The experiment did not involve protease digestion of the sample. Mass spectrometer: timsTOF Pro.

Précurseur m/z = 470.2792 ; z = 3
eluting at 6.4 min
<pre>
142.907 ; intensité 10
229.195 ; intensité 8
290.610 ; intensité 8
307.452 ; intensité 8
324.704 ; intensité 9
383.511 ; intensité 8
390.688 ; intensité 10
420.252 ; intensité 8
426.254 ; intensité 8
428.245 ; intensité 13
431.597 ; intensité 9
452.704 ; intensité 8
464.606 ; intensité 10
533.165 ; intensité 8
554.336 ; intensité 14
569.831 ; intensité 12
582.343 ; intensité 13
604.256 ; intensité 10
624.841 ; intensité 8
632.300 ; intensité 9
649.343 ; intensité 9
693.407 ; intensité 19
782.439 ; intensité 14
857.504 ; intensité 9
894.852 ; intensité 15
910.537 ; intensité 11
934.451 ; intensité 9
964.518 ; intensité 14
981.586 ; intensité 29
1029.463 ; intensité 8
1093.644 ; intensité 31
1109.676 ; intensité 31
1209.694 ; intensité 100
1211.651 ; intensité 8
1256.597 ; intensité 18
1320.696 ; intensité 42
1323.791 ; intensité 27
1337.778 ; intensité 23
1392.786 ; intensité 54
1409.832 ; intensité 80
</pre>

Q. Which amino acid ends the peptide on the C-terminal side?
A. Alanine, symbol A.

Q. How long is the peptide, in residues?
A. Peptide length = 13 residues.

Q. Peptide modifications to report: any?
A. None to report.

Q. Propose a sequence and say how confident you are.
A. AKDIAKEVKKHAA
Match probability: 0.99

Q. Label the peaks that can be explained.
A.
- 1209.694: y11
- 1093.644: b10-H2O
- 981.586: y9
- 1337.778: y12
- 782.439: y7
- 554.336: y5
- 428.245: b4
- 910.537: y8
- 464.606: precursor-NH3^3+
- 426.254: y4

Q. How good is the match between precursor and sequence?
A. By calculation the m/z is 470.2805, which means an error of -2.9 ppm.

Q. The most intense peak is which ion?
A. What appears at m/z 1209.694 is y11, namely the last 11 residues (DIAKEVKKHAA), charge 1+.